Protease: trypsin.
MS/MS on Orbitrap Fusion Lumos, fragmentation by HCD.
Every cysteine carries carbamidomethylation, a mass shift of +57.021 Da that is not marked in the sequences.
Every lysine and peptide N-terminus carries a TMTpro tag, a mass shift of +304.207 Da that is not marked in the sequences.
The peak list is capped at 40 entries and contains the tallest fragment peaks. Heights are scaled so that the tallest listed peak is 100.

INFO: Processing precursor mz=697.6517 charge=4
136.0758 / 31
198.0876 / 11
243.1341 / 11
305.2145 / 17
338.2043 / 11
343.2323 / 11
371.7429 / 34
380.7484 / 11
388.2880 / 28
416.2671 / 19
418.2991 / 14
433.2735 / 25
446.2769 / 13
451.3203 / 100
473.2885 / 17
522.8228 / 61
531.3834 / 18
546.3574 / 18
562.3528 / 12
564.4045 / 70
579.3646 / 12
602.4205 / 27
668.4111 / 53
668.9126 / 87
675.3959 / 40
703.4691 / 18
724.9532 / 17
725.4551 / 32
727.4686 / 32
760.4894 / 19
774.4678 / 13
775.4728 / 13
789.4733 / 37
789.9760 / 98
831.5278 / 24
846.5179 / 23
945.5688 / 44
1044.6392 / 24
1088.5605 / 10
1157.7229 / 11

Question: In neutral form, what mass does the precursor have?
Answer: Subtract 1.00728 from the m/z and multiply the result by 4: 2786.578 Da.

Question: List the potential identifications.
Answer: ILATGANVILTTGGIDDMYLK
P(correct): 0.99
Alternatives: nothing close

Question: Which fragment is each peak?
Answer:
- 136.0758: imm(Y)
- 305.2145: cleaved tag
- 418.2991: b1
- 451.3203: y1
- 531.3834: b2
- 564.4045: y2
- 602.4205: b3
- 703.4691: b4
- 727.4686: y3
- 760.4894: b5
- 831.5278: b6
- 945.5688: b7
- 1044.6392: b8
- 1088.5605: y6
- 1157.7229: b9

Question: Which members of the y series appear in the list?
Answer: y1, y2, y3 and y6.

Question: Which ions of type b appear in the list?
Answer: b1, b2, b3, b4, b5, b6, b7, b8 and b9.

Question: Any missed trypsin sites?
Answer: No missed sites.